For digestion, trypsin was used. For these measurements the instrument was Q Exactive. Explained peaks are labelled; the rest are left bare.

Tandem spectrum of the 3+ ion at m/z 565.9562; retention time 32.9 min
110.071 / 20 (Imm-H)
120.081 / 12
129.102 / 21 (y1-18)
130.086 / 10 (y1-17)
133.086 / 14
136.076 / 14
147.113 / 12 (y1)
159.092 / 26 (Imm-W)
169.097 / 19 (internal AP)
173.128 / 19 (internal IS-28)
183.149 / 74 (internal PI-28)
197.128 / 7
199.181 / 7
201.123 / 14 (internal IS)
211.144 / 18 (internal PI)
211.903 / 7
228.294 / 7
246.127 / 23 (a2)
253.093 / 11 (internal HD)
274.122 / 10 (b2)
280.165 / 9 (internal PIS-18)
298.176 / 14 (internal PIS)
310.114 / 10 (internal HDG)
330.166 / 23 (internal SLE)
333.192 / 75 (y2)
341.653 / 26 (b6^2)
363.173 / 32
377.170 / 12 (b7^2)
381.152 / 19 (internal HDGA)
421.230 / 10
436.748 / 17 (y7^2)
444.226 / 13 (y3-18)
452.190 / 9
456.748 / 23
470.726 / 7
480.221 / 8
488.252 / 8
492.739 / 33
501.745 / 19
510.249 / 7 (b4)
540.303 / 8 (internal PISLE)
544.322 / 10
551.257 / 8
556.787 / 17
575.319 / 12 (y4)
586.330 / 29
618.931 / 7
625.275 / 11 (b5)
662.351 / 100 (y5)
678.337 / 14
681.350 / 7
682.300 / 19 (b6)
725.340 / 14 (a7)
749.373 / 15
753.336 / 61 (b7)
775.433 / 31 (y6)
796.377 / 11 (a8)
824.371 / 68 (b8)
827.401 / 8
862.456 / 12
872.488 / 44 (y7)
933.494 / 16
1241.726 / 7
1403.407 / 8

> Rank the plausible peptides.
C(cam)LVHDGAAPISLEWK
Reliability: 99%

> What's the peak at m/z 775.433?
For m/z 775.433, the assignment is y6: the last 6 residues (ISLEWK), charge 1+.

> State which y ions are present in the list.
y1, y2, y4, y5, y6 and y7.

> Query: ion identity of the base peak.
The peak at m/z 662.351 belongs to y5, i.e. the last 5 residues (SLEWK), charge 1+.

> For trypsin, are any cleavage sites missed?
No site was missed.